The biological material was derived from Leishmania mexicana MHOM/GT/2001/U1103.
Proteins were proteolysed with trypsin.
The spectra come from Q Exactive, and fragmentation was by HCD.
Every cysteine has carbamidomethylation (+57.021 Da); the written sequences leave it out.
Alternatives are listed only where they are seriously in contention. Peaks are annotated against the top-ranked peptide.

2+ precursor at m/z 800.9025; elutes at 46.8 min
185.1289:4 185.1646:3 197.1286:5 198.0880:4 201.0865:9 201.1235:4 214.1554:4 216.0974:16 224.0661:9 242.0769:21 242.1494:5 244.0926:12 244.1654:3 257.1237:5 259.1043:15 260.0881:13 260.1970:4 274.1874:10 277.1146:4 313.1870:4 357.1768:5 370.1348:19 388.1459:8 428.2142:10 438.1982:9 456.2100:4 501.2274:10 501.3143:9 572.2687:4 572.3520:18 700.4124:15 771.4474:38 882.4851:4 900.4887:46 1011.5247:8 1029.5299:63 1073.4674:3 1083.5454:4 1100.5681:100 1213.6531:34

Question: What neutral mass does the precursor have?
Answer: Neutral mass: 1599.790 Da; formula: (m/z − 1.00728) × 2.

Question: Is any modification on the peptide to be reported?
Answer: None to report.

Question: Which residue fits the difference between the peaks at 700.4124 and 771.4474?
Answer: Gap of 71.0350 observed, consistent with residue mass 71.0371 for alanine (A).

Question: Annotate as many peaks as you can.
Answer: int LA (185.13), int SQ-H2O (198.09), int AE (201.09), int QL-CO (214.16), int SQ (216.10), b3-H2O (242.08), int QL (242.15), b3 (260.09), y2 (274.19), int QLA (313.19), b4-H2O (370.13), b4 (388.15), b5 (501.23), y4 (501.31), b6 (572.27), y5 (572.35), y6 (700.41), y7 (771.45), y8-H2O (882.49), y8 (900.49), y9-H2O (1011.52), y9 (1029.53), y10-NH3 (1083.55), y10 (1100.57), y11 (1213.65)

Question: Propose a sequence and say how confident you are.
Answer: DGSQLAEEAQANLVR (99%)